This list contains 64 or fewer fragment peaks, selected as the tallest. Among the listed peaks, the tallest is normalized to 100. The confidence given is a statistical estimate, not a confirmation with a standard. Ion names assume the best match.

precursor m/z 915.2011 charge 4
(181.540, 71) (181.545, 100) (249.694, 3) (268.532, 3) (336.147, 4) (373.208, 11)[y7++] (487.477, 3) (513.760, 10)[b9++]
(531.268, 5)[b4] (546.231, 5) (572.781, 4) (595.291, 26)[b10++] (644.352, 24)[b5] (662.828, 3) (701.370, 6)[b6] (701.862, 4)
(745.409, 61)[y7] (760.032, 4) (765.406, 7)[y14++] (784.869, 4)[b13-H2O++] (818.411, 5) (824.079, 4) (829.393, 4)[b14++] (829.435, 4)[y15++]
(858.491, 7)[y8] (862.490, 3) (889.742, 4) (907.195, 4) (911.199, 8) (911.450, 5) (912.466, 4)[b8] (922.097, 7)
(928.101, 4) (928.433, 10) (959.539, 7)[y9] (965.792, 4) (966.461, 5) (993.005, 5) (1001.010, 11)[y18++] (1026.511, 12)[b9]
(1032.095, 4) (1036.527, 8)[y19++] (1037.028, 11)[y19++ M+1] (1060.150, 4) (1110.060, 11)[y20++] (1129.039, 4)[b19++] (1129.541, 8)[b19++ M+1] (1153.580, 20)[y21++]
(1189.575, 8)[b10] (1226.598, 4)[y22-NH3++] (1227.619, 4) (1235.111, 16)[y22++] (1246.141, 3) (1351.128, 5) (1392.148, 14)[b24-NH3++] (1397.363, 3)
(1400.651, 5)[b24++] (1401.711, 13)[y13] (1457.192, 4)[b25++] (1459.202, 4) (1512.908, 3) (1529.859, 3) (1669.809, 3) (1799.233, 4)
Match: RGW(diox)VLGPNNYYSFASQQQKPEDTTIPSTELAK
Reliability: 85%
Mods: dioxidation on W3
Calculated monoisotopic mass: 3656.7747 Da
Mass error: +0.2 ppm
Bond coverage: 16 of 31
Observed mass: 3656.775 Da

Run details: Species: Homo sapiens. Experimental condition: strain: HCT116; material: cells; genotype: RPN11 biotin-TEV tagged knock-in; treatment: in situ SDA UV crosslinking. Proteins were subjected to digestion with trypsin. These spectra were measured on Orbitrap Eclipse.